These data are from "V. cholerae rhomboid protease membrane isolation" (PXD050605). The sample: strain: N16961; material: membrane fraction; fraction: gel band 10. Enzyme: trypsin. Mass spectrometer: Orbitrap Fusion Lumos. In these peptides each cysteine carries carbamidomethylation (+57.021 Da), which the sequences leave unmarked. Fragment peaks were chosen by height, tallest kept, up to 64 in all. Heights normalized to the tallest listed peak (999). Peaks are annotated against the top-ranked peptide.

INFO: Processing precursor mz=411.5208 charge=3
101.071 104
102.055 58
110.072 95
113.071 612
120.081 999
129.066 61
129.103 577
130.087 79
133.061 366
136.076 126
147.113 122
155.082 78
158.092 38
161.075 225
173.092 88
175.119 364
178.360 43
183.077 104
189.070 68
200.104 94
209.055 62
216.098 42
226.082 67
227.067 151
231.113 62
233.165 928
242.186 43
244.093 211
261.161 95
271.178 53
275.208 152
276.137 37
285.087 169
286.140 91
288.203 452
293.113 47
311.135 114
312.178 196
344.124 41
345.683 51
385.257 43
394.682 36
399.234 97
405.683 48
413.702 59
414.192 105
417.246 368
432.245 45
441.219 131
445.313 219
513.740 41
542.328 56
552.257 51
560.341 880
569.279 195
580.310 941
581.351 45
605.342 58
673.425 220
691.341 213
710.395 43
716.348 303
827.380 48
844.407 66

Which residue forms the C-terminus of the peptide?
R (arginine).

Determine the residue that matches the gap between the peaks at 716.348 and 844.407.
The match is glutamine (Q): gap 128.059, residue mass 128.059.

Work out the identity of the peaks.
- y1 +R, 175.119
- y2 +H, 312.178
- y3 +E, 441.219
- y4 +Q, 569.279
- y5 +F, 716.348
- y6 +Q, 844.407
- b2 +GM, 189.070
- y1-NH3, 158.092
- y4-NH3, 552.257
- y4-H2O++, 276.137
- y6-NH3, 827.380
- y6-H2O++, 413.702
- y6-NH3++, 414.192
- y8-H2O++, 513.740
- a2, 161.075
- immonium Q, 101.071
- immonium E, 102.055
- immonium H, 110.072
- immonium F, 120.081

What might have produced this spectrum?
GMEAQFQEHR
Estimated confidence: 99%

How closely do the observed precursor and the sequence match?
The expected m/z is 411.5207, making the error +0.1 ppm.

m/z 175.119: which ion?
Ion: y1. m/z: 175.119. Corresponds to the last residue (R), charge 1+.

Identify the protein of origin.
Elongation factor G 1 (fusA1, Q9KUZ7), residues 74 to 83.